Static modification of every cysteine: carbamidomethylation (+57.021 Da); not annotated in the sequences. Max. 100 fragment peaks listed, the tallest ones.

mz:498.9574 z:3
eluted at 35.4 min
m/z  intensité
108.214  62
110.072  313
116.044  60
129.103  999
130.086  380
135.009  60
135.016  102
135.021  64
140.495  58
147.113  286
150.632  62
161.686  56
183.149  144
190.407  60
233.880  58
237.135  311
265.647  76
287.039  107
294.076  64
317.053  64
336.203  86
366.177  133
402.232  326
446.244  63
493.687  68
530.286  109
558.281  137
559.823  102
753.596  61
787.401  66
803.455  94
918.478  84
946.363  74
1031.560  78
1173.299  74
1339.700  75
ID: KVVHLDVRGNMVK (confidence 90%)
Mods: none; Intensity explained: 57%; Cleavages seen: 5 of 12; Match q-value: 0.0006; Source protein: Apoptosis-inducing factor 1, mitochondrial (Aifm1, Q9Z0X1); Location: 231-243; Neutral mass: 1493.850 Da
Fragment assignments: imm(H) 110.072, y1-18 129.103, y1-17 130.086, y1 147.113, internal VVH 336.203, internal HLD 366.177, y7(2+) 402.232, b10(2+) 559.823, y7 803.455, y8 918.478, y9 1031.560

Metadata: Sample organism: Mus musculus. The sample: fraction: SAX fraction pH 11. The sample was digested using trypsin. The experiment used HCD for fragmentation.